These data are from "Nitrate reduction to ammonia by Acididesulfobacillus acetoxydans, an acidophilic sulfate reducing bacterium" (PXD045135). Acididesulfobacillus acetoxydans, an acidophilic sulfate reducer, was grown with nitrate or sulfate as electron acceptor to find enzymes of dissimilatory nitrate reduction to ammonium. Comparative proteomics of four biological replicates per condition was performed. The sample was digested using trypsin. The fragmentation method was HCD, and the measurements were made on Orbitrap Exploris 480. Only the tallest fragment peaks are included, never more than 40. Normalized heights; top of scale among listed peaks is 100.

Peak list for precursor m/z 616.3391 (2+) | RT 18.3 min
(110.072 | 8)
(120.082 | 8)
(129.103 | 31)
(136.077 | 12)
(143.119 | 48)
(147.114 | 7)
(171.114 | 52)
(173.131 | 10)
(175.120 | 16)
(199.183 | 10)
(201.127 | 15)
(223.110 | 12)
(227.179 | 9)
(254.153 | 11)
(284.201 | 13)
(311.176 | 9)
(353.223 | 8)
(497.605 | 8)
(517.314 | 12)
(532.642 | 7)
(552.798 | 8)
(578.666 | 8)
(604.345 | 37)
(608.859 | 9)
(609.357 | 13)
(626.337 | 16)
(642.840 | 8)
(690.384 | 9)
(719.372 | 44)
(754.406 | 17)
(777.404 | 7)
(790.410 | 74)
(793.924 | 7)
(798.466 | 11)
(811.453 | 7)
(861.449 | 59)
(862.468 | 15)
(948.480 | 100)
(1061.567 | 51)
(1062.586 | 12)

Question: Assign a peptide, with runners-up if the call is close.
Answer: AVLSAADSGLTAR - 99%

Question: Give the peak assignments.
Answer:
a2: 143.119
b2: 171.114
LS-CO internal: 173.131
y1: 175.120
LS internal: 201.127
b3: 284.201
b4-H2O: 353.223
y5: 517.314
y6: 604.345
y7: 719.372
y8: 790.410
y9: 861.449
y10: 948.480
y11: 1061.567

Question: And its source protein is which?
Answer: GTP cyclohydrolase 1 type 2 homolog (DEACI_4038, A0A8S0Y4T4), residues 271 to 283.

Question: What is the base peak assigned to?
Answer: The peak at m/z 948.480 is the ion y10, which here means the last 10 residues (SAADSGLTAR), charge 1+.

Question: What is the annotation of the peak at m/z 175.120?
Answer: The peak at m/z 175.120 is y1: the last residue (R), charge 1+.

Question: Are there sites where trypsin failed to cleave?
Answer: None were missed.